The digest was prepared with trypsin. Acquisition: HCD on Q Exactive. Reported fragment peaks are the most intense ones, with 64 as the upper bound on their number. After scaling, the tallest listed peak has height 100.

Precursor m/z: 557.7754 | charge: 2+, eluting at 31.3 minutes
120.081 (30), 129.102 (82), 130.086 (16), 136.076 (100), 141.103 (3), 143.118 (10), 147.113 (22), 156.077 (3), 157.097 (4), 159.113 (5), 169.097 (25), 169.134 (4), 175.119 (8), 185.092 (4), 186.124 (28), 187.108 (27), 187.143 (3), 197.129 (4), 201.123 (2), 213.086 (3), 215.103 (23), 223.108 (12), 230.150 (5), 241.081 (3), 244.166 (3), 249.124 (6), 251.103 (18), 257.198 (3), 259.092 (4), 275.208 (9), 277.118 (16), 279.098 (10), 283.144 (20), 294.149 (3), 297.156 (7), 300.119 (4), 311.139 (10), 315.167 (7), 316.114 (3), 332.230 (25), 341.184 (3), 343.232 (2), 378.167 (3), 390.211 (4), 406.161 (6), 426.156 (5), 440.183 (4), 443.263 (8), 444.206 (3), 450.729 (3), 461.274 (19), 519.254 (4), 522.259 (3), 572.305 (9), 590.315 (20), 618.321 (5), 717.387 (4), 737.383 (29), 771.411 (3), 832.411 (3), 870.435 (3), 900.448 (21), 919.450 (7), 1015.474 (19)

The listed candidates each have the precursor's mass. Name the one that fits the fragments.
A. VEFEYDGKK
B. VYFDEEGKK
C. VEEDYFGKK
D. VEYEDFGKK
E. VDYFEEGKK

E
The b and y ion matches total 4 for A, 6 for B, 4 for C, 4 for D and 11 for E.

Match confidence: 0.99
Annotated peaks:
* 136.076 = imm Y
* 129.102 = y1-H2O
* 120.081 = imm F
* 737.383 = y6
* 186.124 = int GK
* 187.108 = a2
* 332.230 = y3
* 215.103 = b2
* 147.113 = y1
* 900.448 = y7
* 283.144 = int YF-CO
* 590.315 = y5
* 1015.474 = y8
* 461.274 = y4
* 251.103 = int DY-CO
* 130.086 = y1-NH3
* 277.118 = int FE
* 279.098 = int DY
* 311.139 = int YF
* 572.305 = y5-H2O
* 275.208 = y2
* 443.263 = y4-H2O
* 297.156 = int EGK-H2O
* 315.167 = int EGK
* 249.124 = int FE-CO
* 406.161 = int FEE
* 259.092 = int EE
* 440.183 = int YFE
* 316.114 = int EEG
* 378.167 = b3
* 257.198 = y2-H2O
* 241.081 = int EE-H2O
* 450.729 = y7++